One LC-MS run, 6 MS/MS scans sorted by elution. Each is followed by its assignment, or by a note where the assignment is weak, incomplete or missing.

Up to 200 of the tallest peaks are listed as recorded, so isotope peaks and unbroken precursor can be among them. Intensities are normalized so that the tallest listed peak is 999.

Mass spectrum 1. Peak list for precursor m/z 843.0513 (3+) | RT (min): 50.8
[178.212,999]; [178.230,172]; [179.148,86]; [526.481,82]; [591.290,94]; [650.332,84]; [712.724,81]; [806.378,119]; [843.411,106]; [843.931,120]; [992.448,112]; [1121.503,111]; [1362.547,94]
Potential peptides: {"SAK[GG]NVAAYTEQEEADSQGC[Carbamidomethyl]VQK": 0.60}
Assigned peaks: y5 591.290, y7 806.378, y9 992.448, y10 1121.503

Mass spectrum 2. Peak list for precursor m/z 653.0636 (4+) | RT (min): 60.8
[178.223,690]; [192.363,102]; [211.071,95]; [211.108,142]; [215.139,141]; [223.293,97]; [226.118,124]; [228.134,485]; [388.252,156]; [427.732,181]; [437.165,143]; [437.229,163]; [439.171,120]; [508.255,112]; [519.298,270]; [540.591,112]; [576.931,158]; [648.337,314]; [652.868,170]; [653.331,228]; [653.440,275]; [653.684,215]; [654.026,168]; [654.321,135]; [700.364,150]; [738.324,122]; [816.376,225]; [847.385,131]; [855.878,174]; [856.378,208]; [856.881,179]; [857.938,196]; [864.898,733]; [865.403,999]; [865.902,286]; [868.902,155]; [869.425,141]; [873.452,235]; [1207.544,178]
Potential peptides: {"VQFK[GG]TYPGVMHSSC[Carbamidomethyl]PQEMAAVK": 0.90}
Chemical formula: C113H177N31O34S3; Cleavages seen: 9 of 21; From protein: Acyl-protein thioesterase 2 (LYPLA2, O95372); Taxon: Homo sapiens
Assigned peaks: b2-NH3 211.108, int. PQ 226.118, b2 228.134, y4 388.252, y8^2 437.229, y5 519.298, y16^3 576.931, y6 648.337, int. FK[GG]TY 654.321, y13^2 738.324, y15^2 816.376, y16-H2O^2 855.878, y16-NH3^2 856.378, y16-NH3^2 isotope 856.881, y16^2 864.898, y16^2 isotope 865.403, y16^2 2nd isotope 865.902, b14^2 868.902, y8 873.452, y11 1207.544

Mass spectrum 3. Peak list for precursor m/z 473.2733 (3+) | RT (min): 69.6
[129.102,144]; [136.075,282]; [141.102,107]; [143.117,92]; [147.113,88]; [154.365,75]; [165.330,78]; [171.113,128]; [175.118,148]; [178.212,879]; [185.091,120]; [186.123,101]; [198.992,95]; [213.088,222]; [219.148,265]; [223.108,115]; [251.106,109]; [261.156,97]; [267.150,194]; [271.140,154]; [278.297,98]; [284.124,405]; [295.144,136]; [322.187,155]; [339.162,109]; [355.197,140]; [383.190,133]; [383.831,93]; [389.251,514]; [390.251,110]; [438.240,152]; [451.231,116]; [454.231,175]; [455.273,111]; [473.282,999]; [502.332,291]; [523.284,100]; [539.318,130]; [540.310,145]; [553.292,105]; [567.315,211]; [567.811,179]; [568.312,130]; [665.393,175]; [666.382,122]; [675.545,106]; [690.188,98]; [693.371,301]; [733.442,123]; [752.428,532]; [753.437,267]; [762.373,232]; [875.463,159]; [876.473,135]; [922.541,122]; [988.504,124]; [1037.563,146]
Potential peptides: {"LGIPDAVSYIK[GG]K": 0.98}
Chemical formula: C65H108N16O19; Cleavages seen: 9 of 11; From protein: E3 UFM1-protein ligase 1 (UFL1, O94874); Taxon: Homo sapiens
Assigned peaks: y1-H2O 129.102, immonium Y 136.075, a2 143.117, y1 147.113, b2 171.113, int. PDA 284.124, int. GIPD 383.190, y2 389.251, y2 isotope 390.251, y3 502.332, a6 539.318, b6 567.315, y4 665.393, b7 666.382, y5 752.428, y5 isotope 753.437, y7 922.541, y8 1037.563

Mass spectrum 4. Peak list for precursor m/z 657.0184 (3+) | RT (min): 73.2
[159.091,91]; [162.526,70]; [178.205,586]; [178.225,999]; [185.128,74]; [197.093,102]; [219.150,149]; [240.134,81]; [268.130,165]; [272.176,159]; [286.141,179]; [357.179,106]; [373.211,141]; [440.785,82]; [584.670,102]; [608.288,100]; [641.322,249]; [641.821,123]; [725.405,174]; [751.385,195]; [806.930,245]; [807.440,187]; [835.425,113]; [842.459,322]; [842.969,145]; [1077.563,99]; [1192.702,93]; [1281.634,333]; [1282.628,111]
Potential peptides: {"[Acetyl]-ATAAYEQLK[GG]LHITPEK": 0.85}
Chemical formula: C88H141N23O28; Cleavages seen: 5 of 15; From protein: Phosphatidylinositol-3-phosphatase SAC1 (SACM1L, Q9NTJ5); Taxon: Homo sapiens
Assigned peaks: b2-H2O 197.093, b3-H2O 268.130, b3 286.141, b4 357.179, y3 373.211, y11^2 725.405, y12^2 806.930, y13^2 842.459, y9 1192.702

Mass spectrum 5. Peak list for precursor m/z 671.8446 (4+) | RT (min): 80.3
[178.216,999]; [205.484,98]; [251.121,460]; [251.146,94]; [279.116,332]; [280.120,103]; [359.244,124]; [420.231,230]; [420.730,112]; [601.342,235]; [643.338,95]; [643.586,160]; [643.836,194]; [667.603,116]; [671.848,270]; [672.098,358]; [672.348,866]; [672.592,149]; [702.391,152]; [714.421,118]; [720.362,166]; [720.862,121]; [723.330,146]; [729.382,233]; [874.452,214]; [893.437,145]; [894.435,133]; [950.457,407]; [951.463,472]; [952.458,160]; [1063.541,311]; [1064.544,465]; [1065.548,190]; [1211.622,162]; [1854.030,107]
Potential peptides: {"RDFGLLHLEQTEK[GG]EC[Carbamidomethyl]LNQLAR": 0.90}
Chemical formula: C114H186N36O37S; Cleavages seen: 7 of 20; From protein: E3 ubiquitin-protein ligase DZIP3 (DZIP3, Q86Y13); Taxon: Homo sapiens
Assigned peaks: y3 359.244, b7^2 420.231, b7^2 isotope 420.730, y5 601.342, b6 702.391, y6 714.421, b12^2 720.362, b12^2 isotope 720.862, y7 874.452, b9-NH3 1064.544, b9-NH3 isotope 1065.548

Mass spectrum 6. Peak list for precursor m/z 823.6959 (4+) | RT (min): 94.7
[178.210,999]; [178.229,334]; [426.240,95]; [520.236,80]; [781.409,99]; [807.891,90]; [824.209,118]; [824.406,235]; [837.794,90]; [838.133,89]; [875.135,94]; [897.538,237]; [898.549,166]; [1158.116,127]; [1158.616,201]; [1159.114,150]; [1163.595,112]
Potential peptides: {"SPQLLNQPVSWC[Carbamidomethyl]K[GG]VEAMALKPDLVNVIK": 0.30, "SPQLLNQPVSWC[Carbamidomethyl]KVEAMALK[GG]PDLVNVIK": 0.30}
Same sequence; the site is what is uncertain.
Assigned peaks (first sequence): b4 426.240, b7 781.409, y21^3 837.794, y21^3 isotope 838.133, y8 897.538, y8 isotope 898.549, y19^2 1158.116, y19^2 isotope 1158.616, y19^2 2nd isotope 1159.114

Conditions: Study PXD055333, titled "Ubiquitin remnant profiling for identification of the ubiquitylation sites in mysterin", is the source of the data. The sample originates from Homo sapiens. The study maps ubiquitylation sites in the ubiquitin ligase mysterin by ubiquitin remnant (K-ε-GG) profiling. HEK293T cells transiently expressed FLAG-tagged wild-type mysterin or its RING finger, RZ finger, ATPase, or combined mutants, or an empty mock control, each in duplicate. Recorded for this sample: strain: HEK293T; material: cells; genotype: mysterin RING finger mutant (H4014N) overexpression; extract: K-ε-GG ubiquitin remnant peptide enrichment. Digest: trypsin. MS instrument: Orbitrap Fusion Lumos | fragmentation: HCD.